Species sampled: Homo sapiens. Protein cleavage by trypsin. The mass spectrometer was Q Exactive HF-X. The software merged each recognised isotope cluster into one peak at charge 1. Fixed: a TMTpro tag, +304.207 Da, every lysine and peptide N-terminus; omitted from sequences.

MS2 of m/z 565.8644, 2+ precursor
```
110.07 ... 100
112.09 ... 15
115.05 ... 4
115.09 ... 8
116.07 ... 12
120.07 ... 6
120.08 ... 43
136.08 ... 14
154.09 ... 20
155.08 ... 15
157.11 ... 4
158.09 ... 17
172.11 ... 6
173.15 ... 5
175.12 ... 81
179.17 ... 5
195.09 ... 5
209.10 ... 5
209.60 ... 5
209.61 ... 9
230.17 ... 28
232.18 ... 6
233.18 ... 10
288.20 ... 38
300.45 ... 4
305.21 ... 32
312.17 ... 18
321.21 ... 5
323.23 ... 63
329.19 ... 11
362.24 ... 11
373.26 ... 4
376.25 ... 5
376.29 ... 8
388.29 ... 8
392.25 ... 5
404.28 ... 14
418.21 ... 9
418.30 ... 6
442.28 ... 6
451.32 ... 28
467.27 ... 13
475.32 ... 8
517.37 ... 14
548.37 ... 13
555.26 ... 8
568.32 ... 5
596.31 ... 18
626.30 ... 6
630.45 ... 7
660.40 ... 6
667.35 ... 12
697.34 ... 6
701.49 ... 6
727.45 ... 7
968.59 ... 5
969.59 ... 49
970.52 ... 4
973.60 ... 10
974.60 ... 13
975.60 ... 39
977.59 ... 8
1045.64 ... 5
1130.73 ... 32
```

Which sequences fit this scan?
VIIATPGR
Probability correct: 98%

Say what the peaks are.
y(1) at 175.12; prec at 1130.73; tag ion at 305.21; y(3)-NH3 at 312.17; y(1)-NH3 at 158.09; imm. R-NH3 at 112.09; b(2) at 517.37; b(1) at 404.28; y(3) at 329.19; a(1) at 376.29; y(7) at 727.45; b(3) at 630.45; b(4) at 701.49; y(1)-H2O at 157.11

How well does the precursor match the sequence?
The calculated m/z is 565.8645, so the error is -0.1 ppm.

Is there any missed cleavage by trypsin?
No missed sites.